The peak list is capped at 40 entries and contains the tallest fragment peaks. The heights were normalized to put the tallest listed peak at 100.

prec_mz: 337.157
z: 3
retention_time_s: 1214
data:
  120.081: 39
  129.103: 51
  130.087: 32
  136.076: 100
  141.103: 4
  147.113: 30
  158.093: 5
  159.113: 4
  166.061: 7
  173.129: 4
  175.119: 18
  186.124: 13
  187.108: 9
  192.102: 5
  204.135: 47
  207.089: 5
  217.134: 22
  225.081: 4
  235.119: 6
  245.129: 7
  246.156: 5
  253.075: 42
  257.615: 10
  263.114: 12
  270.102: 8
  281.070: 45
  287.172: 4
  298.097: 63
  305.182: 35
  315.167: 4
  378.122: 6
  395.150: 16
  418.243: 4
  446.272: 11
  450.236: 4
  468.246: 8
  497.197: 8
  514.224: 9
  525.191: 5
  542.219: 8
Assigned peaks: 147.113 -> y1 +K, 204.135 -> y2 +G, 305.182 -> y3 +T, 468.246 -> y4 +Y, 298.097 -> b2 +C[+57.0215]H, 395.150 -> b3 +P, 542.219 -> b4 +F, 129.103 -> y1-H2O, 130.087 -> y1-NH3, 186.124 -> y2-H2O, 187.108 -> y2-NH3, 287.172 -> y3-H2O, 450.236 -> y4-H2O, 270.102 -> a2, 514.224 -> a4, 217.134 -> PF-CO internal, 235.119 -> HP internal, 245.129 -> PF internal, 120.081 -> imm(F), 136.076 -> imm(Y)
Sequence: C[+57.0215]HPFYTGK - very strong, 99%
Modifications: carbamidomethylation on C1; Calculated mass: 1008.4487 Da; Explained intensity: 71%; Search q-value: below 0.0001; Protein's organism: Proteus mirabilis; Neutral mass: 1008.449 Da; Order taken from the database: C1-H2

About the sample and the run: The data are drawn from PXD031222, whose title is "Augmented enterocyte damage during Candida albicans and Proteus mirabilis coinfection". Species in the dataset: Candida albicans and Proteus mirabilis HI4320. The sample: strain: HI4320; medium: KBM cell culture medium; treatment: none (unconditioned medium); time: 5 h. Protein cleavage by trypsin. The instrument was Q Exactive HF.